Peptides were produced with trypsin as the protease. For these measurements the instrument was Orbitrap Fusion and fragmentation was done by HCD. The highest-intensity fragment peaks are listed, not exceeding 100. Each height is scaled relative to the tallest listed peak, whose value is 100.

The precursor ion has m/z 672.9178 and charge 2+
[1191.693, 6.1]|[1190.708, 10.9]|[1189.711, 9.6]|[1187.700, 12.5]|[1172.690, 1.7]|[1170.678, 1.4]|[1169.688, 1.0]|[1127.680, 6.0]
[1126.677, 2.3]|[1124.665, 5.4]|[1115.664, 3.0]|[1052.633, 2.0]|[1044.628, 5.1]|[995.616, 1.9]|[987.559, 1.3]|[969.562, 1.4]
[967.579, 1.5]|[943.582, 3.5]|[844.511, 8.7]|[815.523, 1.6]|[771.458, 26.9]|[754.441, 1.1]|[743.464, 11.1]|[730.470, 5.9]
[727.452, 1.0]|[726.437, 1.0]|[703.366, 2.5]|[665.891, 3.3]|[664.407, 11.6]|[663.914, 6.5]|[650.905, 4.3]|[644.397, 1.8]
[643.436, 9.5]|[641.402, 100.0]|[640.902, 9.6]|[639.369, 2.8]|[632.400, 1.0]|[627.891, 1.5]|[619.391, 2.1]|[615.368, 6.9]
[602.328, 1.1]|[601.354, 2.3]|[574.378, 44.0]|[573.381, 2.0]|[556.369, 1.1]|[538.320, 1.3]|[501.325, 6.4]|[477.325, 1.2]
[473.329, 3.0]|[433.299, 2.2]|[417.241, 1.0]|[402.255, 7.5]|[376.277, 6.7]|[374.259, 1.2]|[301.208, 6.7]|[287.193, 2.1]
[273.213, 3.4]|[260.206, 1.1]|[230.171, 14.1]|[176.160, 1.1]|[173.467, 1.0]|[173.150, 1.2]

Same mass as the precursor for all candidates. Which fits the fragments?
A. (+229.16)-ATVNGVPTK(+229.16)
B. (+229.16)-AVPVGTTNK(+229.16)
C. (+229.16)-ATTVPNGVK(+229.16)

A, i.e. (+229.16)-ATVNGVPTK(+229.16). Ion matches (b and y): 13 for A, 4 for B and 7 for C.

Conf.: very strong
Peak assignments: 230.17 is cleaved tag, 273.21 is a(1), 301.21 is b(1), 374.26 is a(2), 376.28 is y(1), 402.26 is b(2), 473.33 is a(3), 477.33 is y(2), 501.33 is b(3), 556.37 is y(3)-H2O, 574.38 is y(3), 615.37 is b(4), 663.91 is prec-H2O²⁺, 664.41 is prec-NH3²⁺, 730.47 is y(5), 743.46 is a(6), 771.46 is b(6), 844.51 is y(6), 943.58 is y(7), 969.56 is b(8), 1044.63 is y(8)